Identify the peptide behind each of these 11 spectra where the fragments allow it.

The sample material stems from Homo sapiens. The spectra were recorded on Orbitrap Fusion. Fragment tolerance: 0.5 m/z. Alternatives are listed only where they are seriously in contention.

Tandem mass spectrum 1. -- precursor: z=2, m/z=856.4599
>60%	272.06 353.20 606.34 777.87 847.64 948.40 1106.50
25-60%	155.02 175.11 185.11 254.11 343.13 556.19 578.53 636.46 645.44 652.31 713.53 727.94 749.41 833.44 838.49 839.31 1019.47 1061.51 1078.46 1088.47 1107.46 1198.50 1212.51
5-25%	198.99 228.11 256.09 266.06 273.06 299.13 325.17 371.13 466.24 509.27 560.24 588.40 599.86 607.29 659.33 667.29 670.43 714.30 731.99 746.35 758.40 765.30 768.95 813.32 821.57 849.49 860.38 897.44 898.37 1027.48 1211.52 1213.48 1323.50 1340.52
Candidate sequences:
- AADGGER(+10.01)PLAASPPGTVK(+8.01) (high)
Matched intensity: 38%; Residues the ladder does not order: A1-D3, G4-E6, P8-A11, P14-T16
What each peak is:
| m/z | ion |
|---|---|
| 155.02 | y1 |
| 254.11 | y2 |
| 509.27 | y5 |
| 606.34 | y6 |
| 1211.52 | y12 |
| 727.94 | y15++ |
| 667.29 | b7 |
| 1019.47 | b11 |
| 1106.50 | b12 |
| 588.40 | y6-H2O |
| 860.38 | b9-NH3 |
| 1088.47 | b12-H2O |
| 1078.46 | a12 |
| 746.35 | y8-H2O or b8-H2O |
| 948.40 | b10 or y10 |
| 1340.52 | b15-NH3 or y13 |
| 847.64 | parent-H2O++ |
| 607.29 | y6 isotope |
| 1107.46 | b12 isotope |

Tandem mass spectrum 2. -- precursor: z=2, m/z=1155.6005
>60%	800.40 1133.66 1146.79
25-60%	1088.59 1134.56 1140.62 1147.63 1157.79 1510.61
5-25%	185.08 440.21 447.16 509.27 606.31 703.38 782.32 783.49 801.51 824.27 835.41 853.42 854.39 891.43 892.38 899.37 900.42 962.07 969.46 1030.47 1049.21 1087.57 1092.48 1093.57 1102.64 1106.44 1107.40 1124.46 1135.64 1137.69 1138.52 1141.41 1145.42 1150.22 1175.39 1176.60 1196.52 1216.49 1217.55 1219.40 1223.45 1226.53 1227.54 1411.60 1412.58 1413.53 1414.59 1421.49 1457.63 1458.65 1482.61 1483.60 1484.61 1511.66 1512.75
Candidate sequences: unknown

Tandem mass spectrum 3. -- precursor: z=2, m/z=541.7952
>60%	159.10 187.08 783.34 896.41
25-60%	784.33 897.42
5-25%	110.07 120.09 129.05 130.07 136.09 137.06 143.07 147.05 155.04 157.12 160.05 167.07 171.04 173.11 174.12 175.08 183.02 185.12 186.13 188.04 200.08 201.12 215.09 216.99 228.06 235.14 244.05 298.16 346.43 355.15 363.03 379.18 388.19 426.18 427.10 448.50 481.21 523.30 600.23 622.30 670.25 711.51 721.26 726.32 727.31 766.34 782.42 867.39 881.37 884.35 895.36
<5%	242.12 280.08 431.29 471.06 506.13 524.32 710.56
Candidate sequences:
- SVLGGQDQLR(+10.01) (high)
Matched intensity: 56%; Residues the ladder does not order: S1-V2, G5-D7
What each peak is:
| m/z | ion |
|---|---|
| 185.12 | y1 |
| 298.16 | y2 |
| 426.18 | y3 |
| 726.32 | y6 |
| 783.34 | y7 |
| 896.41 | y8 |
| 187.08 | b2 |
| 167.07 | y1-H2O |
| 280.08 | y2-H2O |
| 523.30 | y4-H2O |
| 766.34 | y7-NH3 |
| 881.37 | b9-NH3 |
| 159.10 | a2 |
| 427.10 | y3 isotope |
| 727.31 | y6 isotope |
| 784.33 | y7 isotope |
| 897.42 | y8 isotope |

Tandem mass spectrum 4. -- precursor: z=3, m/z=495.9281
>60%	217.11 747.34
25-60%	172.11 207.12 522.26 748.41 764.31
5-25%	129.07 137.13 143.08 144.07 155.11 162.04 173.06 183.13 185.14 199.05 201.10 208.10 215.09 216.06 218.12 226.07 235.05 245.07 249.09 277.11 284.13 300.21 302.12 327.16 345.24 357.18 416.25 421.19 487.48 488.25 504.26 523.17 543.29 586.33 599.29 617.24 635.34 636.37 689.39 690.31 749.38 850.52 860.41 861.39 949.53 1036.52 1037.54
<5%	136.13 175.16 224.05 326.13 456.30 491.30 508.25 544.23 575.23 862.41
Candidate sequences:
- SFSQSSNLITHVR(+10.01) (high)
Matched intensity: 34%; Residues the ladder does not order: S1-F2, S3-Q4, S6-L8
What each peak is:
| m/z | ion |
|---|---|
| 185.14 | y1 |
| 284.13 | y2 |
| 421.19 | y3 |
| 522.26 | y4 |
| 635.34 | y5 |
| 949.53 | y8 |
| 1036.52 | y9 |
| 235.05 | b2 |
| 504.26 | y4-H2O |
| 217.11 | b2-H2O |
| 207.12 | a2 |
| 617.24 | y5-H2O or y11-H2O++ |
| 523.17 | y4 isotope |
| 636.37 | y5 isotope |
| 1037.54 | y9 isotope |

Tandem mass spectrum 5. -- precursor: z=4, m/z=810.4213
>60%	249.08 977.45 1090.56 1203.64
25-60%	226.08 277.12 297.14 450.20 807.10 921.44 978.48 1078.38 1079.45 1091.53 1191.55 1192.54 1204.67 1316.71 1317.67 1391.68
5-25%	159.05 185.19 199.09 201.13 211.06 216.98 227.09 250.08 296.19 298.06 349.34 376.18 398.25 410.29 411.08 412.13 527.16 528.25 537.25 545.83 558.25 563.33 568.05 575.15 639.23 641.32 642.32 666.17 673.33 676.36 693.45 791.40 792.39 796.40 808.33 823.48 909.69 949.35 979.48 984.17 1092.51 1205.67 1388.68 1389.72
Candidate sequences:
- YLVTFSPLMDTQDDPQAIIIWDILTGHK(+8.01) (high)
Matched intensity: 48%; Residues the ladder does not order: Y1-L2, T4-L8, M9-D14, P15-A17, T25-K28
What each peak is:
| m/z | ion |
|---|---|
| 450.20 | y4 |
| 226.08 | y4++ |
| 563.33 | y5 |
| 676.36 | y6 |
| 791.40 | y7 |
| 977.45 | y8 |
| 1090.56 | y9 |
| 545.83 | y9++ |
| 1203.64 | y10 |
| 1316.71 | y11 |
| 807.10 | y14++ |
| 277.12 | b2 |
| 376.18 | b3 |
| 921.44 | b8 |
| 249.08 | a2 |
| 159.05 | immonium W |
| 978.48 | y8 isotope |
| 1091.53 | y9 isotope |
| 1204.67 | y10 isotope |
| 1317.67 | y11 isotope |

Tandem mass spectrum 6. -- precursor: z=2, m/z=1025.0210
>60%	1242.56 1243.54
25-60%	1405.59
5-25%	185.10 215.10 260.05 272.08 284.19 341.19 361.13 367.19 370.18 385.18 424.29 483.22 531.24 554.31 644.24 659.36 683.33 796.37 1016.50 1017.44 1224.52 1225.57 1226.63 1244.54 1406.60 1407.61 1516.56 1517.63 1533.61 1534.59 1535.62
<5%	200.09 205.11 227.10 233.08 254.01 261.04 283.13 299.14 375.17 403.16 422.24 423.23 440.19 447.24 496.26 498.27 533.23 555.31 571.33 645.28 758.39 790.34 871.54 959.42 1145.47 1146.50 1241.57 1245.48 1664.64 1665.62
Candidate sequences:
- LGLTMQYPEGYLEALANR(+10.01) (high)
Matched intensity: 65%; Residues the ladder does not order: L1-L3
What each peak is:
| m/z | ion |
|---|---|
| 185.10 | y1 |
| 299.14 | y2 |
| 370.18 | y3 |
| 483.22 | y4 |
| 554.31 | y5 |
| 683.33 | y6 |
| 796.37 | y7 |
| 959.42 | y8 |
| 1016.50 | y9 |
| 1145.47 | y10 |
| 1242.56 | y11 |
| 1405.59 | y12 |
| 1533.61 | y13 |
| 1664.64 | y14 |
| 284.19 | b3 |
| 385.18 | b4 |
| 644.24 | b6 |
| 1224.52 | y11-H2O |
| 367.19 | b4-H2O |
| 498.27 | b5-H2O |
| 790.34 | b7-NH3 |
| 555.31 | y5 isotope |
| 1017.44 | y9 isotope |
| 1243.54 | y11 isotope |
| 1406.60 | y12 isotope |
| 1534.59 | y13 isotope |
| 1665.62 | y14 isotope |

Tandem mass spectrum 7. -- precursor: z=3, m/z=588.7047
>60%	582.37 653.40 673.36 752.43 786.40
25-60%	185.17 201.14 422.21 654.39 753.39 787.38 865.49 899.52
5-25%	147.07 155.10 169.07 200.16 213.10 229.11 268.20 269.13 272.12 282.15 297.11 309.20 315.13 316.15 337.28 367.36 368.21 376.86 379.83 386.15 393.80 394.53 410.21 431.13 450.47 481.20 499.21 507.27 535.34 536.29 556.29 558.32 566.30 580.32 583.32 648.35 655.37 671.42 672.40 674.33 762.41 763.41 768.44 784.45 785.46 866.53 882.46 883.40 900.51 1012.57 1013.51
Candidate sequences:
- DLK(+8.01)PPNLLLVAGGTVLK(+8.01) (high)
Matched intensity: 66%; Residues the ladder does not order: D1-L2, K3-N6, G12-T14
What each peak is:
| m/z | ion |
|---|---|
| 155.10 | y1 |
| 268.20 | y2 |
| 367.36 | y3 |
| 582.37 | y6 |
| 653.40 | y7 |
| 752.43 | y8 |
| 376.86 | y8++ |
| 865.49 | y9 |
| 229.11 | b2 |
| 673.36 | b6 |
| 786.40 | b7 |
| 393.80 | b7++ |
| 899.52 | b8 |
| 450.47 | b8++ |
| 1012.57 | b9 |
| 556.29 | b10++ |
| 201.14 | a2 |
| 337.28 | b6++ or a3 |
| 507.27 | y5-H2O or b9++ |
| 768.44 | y15++ or b7-H2O |
| 583.32 | y6 isotope |
| 654.39 | y7 isotope |
| 674.33 | b6 isotope |
| 753.39 | y8 isotope |
| 787.38 | b7 isotope |
| 866.53 | y9 isotope |
| 900.51 | b8 isotope |
| 1013.51 | b9 isotope |

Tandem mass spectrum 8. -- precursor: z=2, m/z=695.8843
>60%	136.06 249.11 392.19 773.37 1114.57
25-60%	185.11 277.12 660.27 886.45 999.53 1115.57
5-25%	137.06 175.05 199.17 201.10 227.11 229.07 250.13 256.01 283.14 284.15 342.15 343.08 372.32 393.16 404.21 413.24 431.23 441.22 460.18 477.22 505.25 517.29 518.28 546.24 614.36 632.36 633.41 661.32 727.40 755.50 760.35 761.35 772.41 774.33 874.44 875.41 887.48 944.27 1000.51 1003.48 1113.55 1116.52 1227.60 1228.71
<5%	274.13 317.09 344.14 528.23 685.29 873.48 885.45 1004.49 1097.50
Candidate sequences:
- YLDLILNDFVR(+10.01) (high)
Matched intensity: 64%; Residues the ladder does not order: none
What each peak is:
| m/z | ion |
|---|---|
| 185.11 | y1 |
| 284.15 | y2 |
| 431.23 | y3 |
| 546.24 | y4 |
| 660.27 | y5 |
| 773.37 | y6 |
| 886.45 | y7 |
| 999.53 | y8 |
| 1114.57 | y9 |
| 1227.60 | y10 |
| 614.36 | y10++ |
| 277.12 | b2 |
| 392.19 | b3 |
| 505.25 | b4 |
| 413.24 | y3-H2O |
| 528.23 | y4-H2O |
| 755.50 | y6-H2O |
| 1097.50 | y9-NH3 |
| 249.11 | a2 |
| 477.22 | a4 |
| 393.16 | b3 isotope |
| 661.32 | y5 isotope |
| 774.33 | y6 isotope |
| 887.48 | y7 isotope |
| 1000.51 | y8 isotope |
| 1115.57 | y9 isotope |
| 1228.71 | y10 isotope |

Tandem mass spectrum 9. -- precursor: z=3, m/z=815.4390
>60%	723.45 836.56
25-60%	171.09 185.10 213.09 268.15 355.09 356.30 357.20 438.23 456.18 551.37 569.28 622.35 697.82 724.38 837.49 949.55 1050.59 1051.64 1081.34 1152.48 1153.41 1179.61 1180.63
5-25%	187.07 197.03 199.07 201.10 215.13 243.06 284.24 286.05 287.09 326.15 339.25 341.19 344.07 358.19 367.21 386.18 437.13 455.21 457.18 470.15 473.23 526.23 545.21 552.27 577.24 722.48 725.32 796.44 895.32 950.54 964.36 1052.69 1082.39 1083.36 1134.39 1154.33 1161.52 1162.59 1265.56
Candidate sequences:
- AVSGASAGDYSDAIETLLTAIAVIK(+8.01) (high)
Matched intensity: 56%; Residues the ladder does not order: A1-V2, S3-A5, A7-D12, I24-K25
What each peak is:
| m/z | ion |
|---|---|
| 268.15 | y2 |
| 367.21 | y3 |
| 438.23 | y4 |
| 551.37 | y5 |
| 622.35 | y6 |
| 723.45 | y7 |
| 836.56 | y8 |
| 949.55 | y9 |
| 1050.59 | y10 |
| 1179.61 | y11 |
| 171.09 | b2 |
| 386.18 | b5 |
| 473.23 | b6 |
| 1081.34 | b12 |
| 1152.48 | b13 |
| 1265.56 | b14 |
| 697.82 | b15++ |
| 455.21 | b6-H2O |
| 526.23 | b7-H2O |
| 1134.39 | b13-H2O |
| 552.27 | y5 isotope |
| 724.38 | y7 isotope |
| 837.49 | y8 isotope |
| 950.54 | y9 isotope |
| 1051.64 | y10 isotope |
| 1082.39 | b12 isotope |
| 1153.41 | b13 isotope |

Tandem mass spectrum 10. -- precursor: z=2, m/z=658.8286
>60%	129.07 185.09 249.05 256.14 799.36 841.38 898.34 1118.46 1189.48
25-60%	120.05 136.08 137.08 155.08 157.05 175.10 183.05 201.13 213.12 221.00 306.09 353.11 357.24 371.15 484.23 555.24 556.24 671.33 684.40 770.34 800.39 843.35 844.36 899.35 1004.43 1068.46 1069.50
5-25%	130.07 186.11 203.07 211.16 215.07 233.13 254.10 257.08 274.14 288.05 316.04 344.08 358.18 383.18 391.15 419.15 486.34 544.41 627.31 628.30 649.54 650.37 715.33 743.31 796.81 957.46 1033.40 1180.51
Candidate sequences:
- M(+15.99)TGLVDEAIDTK(+8.01) (high)
Matched intensity: 42%; Residues the ladder does not order: M1-T2
What each peak is:
| m/z | ion |
|---|---|
| 155.08 | y1 |
| 256.14 | y2 |
| 371.15 | y3 |
| 484.23 | y4 |
| 555.24 | y5 |
| 684.40 | y6 |
| 799.36 | y7 |
| 898.34 | y8 |
| 1068.46 | y10 |
| 249.05 | b2 |
| 306.09 | b3 |
| 419.15 | b4 |
| 137.08 | y1-H2O |
| 353.11 | y3-H2O |
| 288.05 | b3-H2O |
| 120.05 | a1 |
| 221.00 | a2 |
| 391.15 | a4 |
| 1033.40 | a10 |
| 800.39 | y7 isotope |
| 899.35 | y8 isotope |
| 1069.50 | y10 isotope |

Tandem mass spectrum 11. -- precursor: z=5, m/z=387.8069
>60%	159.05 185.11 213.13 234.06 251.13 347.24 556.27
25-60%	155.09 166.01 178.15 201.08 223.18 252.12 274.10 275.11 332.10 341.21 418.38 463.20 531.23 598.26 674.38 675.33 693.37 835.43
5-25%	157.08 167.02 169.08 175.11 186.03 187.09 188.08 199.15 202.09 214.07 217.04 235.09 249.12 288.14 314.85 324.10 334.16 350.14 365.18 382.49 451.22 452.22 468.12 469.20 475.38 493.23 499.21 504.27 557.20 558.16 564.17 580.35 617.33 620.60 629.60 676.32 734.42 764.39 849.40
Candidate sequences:
- TLHPDLGTDK(+8.01)DK(+8.01)EQWK(+8.01) (high)
Matched intensity: 19%; Residues the ladder does not order: T1-D5, L6-T8, D9-K10, D11-K12
What each peak is:
| m/z | ion |
|---|---|
| 155.09 | y1 |
| 341.21 | y2 |
| 469.20 | y3 |
| 598.26 | y4 |
| 849.40 | y6 |
| 564.17 | b5 |
| 835.43 | b8 |
| 418.38 | b8++ |
| 451.22 | y3-H2O |
| 334.16 | b3-H2O |
| 187.09 | a2 |
| 324.10 | a3 or y2-NH3 |
| 734.42 | y5 or b7 |
| 159.05 | immonium W |